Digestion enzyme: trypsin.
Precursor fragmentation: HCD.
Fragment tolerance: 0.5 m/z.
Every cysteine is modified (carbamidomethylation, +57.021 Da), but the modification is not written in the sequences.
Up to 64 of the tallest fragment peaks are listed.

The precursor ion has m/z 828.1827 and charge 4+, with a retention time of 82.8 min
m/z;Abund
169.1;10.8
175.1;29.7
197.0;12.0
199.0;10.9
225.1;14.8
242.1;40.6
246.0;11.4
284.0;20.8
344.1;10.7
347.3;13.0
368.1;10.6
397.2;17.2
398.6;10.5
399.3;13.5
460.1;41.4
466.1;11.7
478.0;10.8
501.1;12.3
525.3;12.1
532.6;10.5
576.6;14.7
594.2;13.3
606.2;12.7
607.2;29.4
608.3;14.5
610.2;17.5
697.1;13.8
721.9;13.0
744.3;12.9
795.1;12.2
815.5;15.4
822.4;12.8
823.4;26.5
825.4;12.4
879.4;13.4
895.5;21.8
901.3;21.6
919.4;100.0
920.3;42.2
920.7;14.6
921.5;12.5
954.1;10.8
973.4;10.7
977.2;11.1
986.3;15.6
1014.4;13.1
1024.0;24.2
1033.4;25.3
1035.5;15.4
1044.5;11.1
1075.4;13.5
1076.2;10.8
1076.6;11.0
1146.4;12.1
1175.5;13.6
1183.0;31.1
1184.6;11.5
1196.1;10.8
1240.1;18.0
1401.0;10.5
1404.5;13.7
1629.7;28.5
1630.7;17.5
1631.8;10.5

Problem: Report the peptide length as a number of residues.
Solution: Peptide length = 30 residues.

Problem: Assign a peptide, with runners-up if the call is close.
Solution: IQLGFCIIHAENGVKPEGLSLNPSQFLGDR
Chance of being right: 99%

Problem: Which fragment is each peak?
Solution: 175.1 = y1, 225.1 = b2-17, 242.1 = b2, 368.1 = y6^2+, 460.1 = y4, 607.2 = y5, 608.3 = y5 iso1, 815.5 = y15^2+, 822.4 = y7, 879.4 = y16^2+, 901.3 = y8-18, 919.4 = y8, 920.3 = y8 iso1, 954.1 = b17^2+, 1014.4 = y19^2+, 1033.4 = y9, 1146.4 = y10, 1183.0 = y22^2+, 1196.1 = b22^2+, 1240.1 = y23^2+, 1629.7 = y15, 1630.7 = y15 iso1

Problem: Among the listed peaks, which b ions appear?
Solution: b2, b17 and b22.

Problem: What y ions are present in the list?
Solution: y1, y4, y5, y6, y7, y8, y9, y10, y15, y16, y19, y22 and y23.

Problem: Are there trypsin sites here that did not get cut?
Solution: Missed sites: 0.